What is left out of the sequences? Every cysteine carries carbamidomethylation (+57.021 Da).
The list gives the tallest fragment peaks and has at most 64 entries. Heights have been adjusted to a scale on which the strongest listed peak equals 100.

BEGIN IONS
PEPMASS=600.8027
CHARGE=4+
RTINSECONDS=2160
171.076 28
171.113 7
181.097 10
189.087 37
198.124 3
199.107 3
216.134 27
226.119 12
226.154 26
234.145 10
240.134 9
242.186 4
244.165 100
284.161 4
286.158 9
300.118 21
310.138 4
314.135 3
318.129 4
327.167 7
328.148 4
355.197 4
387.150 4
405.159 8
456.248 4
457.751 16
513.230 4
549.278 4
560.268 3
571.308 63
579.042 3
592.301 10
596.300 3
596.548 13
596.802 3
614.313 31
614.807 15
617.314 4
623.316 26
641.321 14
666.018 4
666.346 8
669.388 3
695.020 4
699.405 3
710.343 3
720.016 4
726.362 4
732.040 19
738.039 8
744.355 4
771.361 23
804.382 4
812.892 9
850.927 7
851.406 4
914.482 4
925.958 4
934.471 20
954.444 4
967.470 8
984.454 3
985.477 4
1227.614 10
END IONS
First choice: STESKPASQEKPTDTNKPTEPK
Match confidence: 90%
Other possibilities: -
Modifications: none
Molecular formula: C100H166N28O40
Monoisotopic mass: 2399.1816 Da
Precursor error: +0.0 ppm
Matched intensity: 74%
Bond coverage: 10 of 21
Neutral mass: 2399.182 Da
Fragment matches:
b2-H2O 171.076
PT-CO internal 171.113
PT-H2O internal 181.097
b2 189.087
SK-H2O internal 198.124
PT internal 199.107
SK internal 216.134
y2-H2O 226.154
y2 244.165
y5++ 286.158
b3-H2O 300.118
PTE-H2O internal 310.138
PTD internal 314.135
b3 318.129
PTE internal 328.148
y3-H2O 355.197
b4-H2O 387.150
b4 405.159
y4-H2O 456.248
y8++ 457.751
PASQE internal 513.230
y5 571.308
y21++++ 579.042
prec-H2O++++ 596.300
prec-NH3++++ 596.548
prec-NH3++++ isotope 596.802
y11++ 614.313
y17+++ 623.316
PASQEK internal 641.321
y18+++ 666.018
y19+++ 695.020
y6 699.405
y20+++ 738.039
b16++ 851.406
y8 914.482
y17-NH3++ 925.958
y17++ 934.471
y11 1227.614

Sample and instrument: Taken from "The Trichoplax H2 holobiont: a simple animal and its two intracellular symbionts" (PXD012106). The sample material stems from Trichoplax sp. H2. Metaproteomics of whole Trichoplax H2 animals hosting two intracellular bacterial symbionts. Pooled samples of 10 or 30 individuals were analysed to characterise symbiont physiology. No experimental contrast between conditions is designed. Protease: trypsin. MS instrument: Q Exactive | fragmentation: HCD.